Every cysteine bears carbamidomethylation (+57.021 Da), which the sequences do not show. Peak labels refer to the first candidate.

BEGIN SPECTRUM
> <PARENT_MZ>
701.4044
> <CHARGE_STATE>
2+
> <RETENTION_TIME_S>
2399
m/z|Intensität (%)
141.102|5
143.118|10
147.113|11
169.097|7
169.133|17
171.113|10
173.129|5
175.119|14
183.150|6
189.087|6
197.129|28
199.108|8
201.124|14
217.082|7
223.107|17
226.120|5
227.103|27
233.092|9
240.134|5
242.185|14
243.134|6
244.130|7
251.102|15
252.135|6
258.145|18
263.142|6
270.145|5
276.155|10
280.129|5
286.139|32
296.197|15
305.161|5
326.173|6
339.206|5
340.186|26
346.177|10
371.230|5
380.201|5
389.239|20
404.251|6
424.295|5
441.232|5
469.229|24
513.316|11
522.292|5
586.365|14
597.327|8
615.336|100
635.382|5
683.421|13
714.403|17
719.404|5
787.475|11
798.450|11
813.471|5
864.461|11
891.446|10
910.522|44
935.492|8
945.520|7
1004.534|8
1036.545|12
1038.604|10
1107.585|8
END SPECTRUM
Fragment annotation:
- 147.11: y(1)
- 223.11: a(2)
- 233.09: b(2)-18
- 251.10: b(2)
- 258.15: y(2)-18
- 276.16: y(2)
- 296.20: internal PVV
- 326.17: internal VPE
- 340.19: internal PEL
- 346.18: b(3)-18
- 371.23: y(3)-18
- 389.24: y(3)
- 424.30: internal KPVV
- 469.23: internal PELE
- 522.29: internal PVVPE
- 597.33: y(5)-18
- 615.34: y(5)
- 714.40: y(6)
- 787.48: b(7)
- 813.47: y(7)
- 910.52: y(8)
Call: YSLKPVVPELEK
Assignment confidence: confident
Close rivals: n/a
Modifications: none | Error: +1.9 ppm | Share of listed intensity explained: 48% | Bond coverage: 8 of 11 | Protein's organism: Madurella mycetomatis | Neutral mass: 1400.794 Da

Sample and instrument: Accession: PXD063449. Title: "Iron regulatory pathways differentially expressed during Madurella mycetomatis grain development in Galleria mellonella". This one is from Madurella mycetomatis. Sample details: strain: MM55; material: mycelia; treatment: iron limitation; time: 7 days; medium: iron-deplete yeast nitrogen base with glucose and glutamine, pH 6.5; extract: SDS lysate, FASP tryptic digest. The peptides result from digestion with trypsin. Acquisition: HCD on Q Exactive.